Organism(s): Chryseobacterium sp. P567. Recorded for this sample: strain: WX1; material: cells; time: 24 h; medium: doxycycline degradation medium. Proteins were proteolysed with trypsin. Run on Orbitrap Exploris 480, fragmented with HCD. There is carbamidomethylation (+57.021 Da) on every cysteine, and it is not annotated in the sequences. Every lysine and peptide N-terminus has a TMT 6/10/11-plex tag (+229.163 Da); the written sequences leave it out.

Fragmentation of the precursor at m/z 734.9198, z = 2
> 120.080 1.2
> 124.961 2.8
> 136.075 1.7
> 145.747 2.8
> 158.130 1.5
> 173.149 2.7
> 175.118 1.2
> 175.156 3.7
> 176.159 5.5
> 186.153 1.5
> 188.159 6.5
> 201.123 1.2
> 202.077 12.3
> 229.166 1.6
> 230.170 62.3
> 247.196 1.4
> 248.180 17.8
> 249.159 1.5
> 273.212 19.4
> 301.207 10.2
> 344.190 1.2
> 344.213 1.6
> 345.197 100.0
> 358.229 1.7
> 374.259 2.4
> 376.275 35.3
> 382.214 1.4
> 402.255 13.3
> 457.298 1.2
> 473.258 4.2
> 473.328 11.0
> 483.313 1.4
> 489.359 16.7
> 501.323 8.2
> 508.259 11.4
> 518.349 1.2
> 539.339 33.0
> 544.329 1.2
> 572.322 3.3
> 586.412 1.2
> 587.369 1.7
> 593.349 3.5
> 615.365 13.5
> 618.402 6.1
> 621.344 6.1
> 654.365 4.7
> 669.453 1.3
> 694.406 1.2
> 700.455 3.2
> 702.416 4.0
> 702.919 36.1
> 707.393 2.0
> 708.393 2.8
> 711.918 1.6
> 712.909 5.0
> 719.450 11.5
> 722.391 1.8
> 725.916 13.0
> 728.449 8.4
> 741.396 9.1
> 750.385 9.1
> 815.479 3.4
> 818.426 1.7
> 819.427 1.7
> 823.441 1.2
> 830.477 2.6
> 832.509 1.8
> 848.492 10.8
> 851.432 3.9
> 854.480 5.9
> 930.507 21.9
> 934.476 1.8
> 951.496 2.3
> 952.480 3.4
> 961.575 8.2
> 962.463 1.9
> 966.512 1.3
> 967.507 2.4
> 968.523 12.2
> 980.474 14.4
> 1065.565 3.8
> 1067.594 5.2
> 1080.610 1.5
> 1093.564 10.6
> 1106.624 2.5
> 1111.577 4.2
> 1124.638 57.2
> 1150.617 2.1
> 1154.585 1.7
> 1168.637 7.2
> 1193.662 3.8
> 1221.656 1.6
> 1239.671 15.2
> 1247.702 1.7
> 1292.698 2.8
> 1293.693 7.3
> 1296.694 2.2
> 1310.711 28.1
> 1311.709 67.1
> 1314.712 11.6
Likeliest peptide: N[Deamidated]YIETEIK
Match probability: 98%
Mods: deamidation on N1
Elemental formula: C61[13C]8H111N11[15N]2O21
Source protein: Transcription termination/antitermination protein NusG (nusG, A0A0N0ZW52)
Protein positions: 21-28
Fragment annotation:
| m/z | ion |
|---|---|
| 136.075 | Y immonium |
| 230.170 | intact tag |
| 345.197 | b1 |
| 376.275 | y1 |
| 489.359 | y2 |
| 508.259 | b2 |
| 593.349 | a3 |
| 618.402 | y3 |
| 621.344 | b3 |
| 719.450 | y4 |
| 722.391 | a4 |
| 725.916 | parent-H2O^2+ |
| 750.385 | b4 |
| 823.441 | a5 |
| 830.477 | y5-H2O |
| 848.492 | y5 |
| 851.432 | b5 |
| 952.480 | a6 |
| 961.575 | y6 |
| 962.463 | b6-H2O |
| 980.474 | b6 |
| 1065.565 | a7 |
| 1093.564 | b7 |
| 1106.624 | y7-H2O |
| 1124.638 | y7 |
Probable second peptide in the scan: ATVNLSDYK, 2+, precursor 734.92. Ions: b2 402.255, b3 501.323, y2 539.339, b4 615.365, y3 654.365, b5 728.449, y4 741.396, b6 815.479, y5 854.480, b7 930.507, y6 968.523, y7 1067.594, y8 1168.637